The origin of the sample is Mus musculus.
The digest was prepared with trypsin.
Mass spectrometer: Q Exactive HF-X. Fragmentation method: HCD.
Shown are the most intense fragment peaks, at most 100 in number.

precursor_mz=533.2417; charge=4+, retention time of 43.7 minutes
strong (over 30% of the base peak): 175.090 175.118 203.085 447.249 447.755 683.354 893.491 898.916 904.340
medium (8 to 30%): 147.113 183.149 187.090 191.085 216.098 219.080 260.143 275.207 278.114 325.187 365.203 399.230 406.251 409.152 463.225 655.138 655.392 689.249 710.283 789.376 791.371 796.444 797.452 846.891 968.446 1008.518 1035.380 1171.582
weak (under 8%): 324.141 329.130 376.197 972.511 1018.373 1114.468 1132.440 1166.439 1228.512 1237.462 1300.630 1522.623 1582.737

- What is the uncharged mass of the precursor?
  Computed: 2128.938 Da. Method: (m/z − 1.00728) × 4.

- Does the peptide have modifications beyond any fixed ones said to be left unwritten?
  No, there is none to report.

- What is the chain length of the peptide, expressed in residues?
  18 residues.

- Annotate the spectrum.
  y1 at 147.113, y2 at 275.207, y3 at 406.251, y5 at 683.354, y6 at 796.444, y7 at 893.491, y7 2+ at 447.249, y8 at 1008.518, y9 at 1171.582, y10 at 1300.630, y13 2+ at 791.371, y15 2+ at 898.916, b2 at 203.085, b11 at 1237.462, y14-NH3 2+ at 846.891, a2 at 175.090, internal-MS-CO at 191.085, internal-SQ at 216.098, internal-MS at 219.080, internal-MK at 260.143, internal-NY at 278.114, internal-PIN at 325.187, internal-NYM at 409.152

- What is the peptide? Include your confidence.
  AMMSQSGHEYDPINYMKK
Assignment confidence: very strong